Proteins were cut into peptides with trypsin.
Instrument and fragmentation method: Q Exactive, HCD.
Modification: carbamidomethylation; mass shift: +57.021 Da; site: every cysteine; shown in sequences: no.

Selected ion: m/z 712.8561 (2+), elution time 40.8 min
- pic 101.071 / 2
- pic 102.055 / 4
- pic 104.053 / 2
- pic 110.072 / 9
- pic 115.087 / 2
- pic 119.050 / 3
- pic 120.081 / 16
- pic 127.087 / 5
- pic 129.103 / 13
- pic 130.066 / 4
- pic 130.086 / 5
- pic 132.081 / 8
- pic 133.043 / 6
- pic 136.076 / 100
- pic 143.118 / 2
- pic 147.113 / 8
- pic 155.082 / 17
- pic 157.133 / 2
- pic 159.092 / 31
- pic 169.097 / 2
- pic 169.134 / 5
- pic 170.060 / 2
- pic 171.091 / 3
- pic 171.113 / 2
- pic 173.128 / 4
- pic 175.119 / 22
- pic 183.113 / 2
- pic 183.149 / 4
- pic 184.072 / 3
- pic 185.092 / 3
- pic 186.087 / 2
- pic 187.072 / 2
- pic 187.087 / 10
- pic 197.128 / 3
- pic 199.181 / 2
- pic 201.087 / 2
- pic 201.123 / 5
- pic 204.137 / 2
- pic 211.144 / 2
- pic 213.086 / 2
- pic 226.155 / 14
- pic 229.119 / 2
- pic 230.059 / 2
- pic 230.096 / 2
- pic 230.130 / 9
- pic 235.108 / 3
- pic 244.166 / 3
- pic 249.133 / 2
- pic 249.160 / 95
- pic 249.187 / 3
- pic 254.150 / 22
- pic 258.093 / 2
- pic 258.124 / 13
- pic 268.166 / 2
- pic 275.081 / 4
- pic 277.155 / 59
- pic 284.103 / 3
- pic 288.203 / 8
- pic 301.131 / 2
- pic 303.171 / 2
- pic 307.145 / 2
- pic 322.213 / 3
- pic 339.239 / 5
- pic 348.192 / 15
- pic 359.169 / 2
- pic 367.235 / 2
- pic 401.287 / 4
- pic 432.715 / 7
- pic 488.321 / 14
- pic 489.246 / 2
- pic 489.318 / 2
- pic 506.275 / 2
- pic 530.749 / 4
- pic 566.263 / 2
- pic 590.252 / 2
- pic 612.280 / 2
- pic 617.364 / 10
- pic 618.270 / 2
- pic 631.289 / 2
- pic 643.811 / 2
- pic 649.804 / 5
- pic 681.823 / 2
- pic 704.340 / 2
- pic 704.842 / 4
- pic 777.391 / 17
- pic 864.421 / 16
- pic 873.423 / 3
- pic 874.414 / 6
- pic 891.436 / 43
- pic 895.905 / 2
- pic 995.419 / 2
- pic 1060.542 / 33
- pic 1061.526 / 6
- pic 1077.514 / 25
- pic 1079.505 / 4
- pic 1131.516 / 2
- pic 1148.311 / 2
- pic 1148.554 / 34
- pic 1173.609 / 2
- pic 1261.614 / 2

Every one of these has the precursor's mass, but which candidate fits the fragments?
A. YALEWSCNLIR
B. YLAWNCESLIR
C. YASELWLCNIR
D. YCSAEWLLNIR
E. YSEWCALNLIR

Answer: B
b and y ion matches: 7 for A, 11 for B, 4 for C, 3 for D and 4 for E.

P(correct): 99%
Labelled peaks: Imm-E at 102.06, Imm-C(cam) at 133.04, Imm-Y at 136.08, Imm-W at 159.09, internal SL-CO at 173.13, y1 at 175.12, internal SL-H2O at 183.11, internal SL at 201.12, internal AW-CO at 230.13, a2 at 249.16, internal AW at 258.12, internal NC at 275.08, b2 at 277.16, y2 at 288.20, internal WN at 301.13, b3 at 348.19, y3 at 401.29, y4 at 488.32, y8-NH3^2+ at 530.75, y9-NH3^2+ at 566.26, y5 at 617.36, b5-NH3 at 631.29, p-NH3^2+ at 704.34, p-NH3^2+ isotope at 704.84, y6 at 777.39, y7-H2O at 873.42, y7-NH3 at 874.41, y7 at 891.44, y8 at 1077.51, y9-NH3 at 1131.52, y9 at 1148.55